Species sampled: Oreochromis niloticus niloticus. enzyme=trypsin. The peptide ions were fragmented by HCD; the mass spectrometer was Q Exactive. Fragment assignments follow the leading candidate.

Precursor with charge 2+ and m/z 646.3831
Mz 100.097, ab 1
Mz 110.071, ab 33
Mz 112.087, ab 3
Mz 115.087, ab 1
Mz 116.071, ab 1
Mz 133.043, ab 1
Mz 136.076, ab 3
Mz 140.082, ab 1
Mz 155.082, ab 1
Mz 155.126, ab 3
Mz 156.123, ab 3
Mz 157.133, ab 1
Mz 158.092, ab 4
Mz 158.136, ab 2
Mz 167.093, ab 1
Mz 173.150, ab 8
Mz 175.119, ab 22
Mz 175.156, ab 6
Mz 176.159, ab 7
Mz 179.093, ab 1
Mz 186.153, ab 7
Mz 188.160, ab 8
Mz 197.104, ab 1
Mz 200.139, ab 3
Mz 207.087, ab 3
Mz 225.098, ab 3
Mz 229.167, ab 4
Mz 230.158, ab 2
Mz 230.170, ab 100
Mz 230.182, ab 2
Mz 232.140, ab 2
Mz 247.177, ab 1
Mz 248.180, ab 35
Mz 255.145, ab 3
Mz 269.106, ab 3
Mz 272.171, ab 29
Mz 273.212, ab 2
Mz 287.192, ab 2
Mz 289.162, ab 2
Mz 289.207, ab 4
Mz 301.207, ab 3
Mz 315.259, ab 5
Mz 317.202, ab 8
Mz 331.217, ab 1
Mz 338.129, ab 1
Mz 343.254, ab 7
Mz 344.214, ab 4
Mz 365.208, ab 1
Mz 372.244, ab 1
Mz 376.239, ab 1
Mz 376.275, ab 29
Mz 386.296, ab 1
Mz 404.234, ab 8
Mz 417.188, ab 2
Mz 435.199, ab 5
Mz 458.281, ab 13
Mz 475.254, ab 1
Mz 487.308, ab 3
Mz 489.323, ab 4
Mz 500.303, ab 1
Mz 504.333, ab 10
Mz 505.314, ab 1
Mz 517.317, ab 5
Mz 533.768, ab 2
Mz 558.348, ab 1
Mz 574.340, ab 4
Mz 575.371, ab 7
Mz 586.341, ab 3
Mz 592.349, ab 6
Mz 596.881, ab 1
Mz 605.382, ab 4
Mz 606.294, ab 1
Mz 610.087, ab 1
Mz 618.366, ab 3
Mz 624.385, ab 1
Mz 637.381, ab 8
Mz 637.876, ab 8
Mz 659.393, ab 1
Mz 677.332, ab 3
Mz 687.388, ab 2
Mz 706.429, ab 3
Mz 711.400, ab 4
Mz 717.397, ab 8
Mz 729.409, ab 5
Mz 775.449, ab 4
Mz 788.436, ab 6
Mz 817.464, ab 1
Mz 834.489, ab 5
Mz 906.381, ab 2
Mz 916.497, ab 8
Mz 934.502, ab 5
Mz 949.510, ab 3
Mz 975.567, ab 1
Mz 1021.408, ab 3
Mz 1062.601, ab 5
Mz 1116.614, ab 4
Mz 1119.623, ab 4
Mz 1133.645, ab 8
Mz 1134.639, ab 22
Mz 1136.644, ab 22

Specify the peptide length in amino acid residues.
The peptide is 7 residues long.

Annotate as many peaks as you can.
- 376.28: y1 +K[TMT6plex]
- 504.33: y2 +Q
- 605.38: y3 +T
- 706.43: y4 +T
- 834.49: y5 +Q
- 949.51: y6 +D
- 343.25: b1 +[TMT6plex]-L
- 458.28: b2 +D
- 586.34: b3 +Q
- 687.39: b4 +T
- 788.44: b5 +T
- 916.50: b6 +Q
- 487.31: y2-NH3
- 817.46: y5-NH3
- 315.26: a1
- 558.35: a3
- 659.39: a4
- 637.38: p-H2O^2
- 637.88: p-NH3^2
- 230.17: cleaved tag

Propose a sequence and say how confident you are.
[TMT6plex]-LDQTTQK[TMT6plex], probability 99%

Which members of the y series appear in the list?
y1, y2, y3, y4, y5 and y6.

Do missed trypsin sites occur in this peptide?
There are none.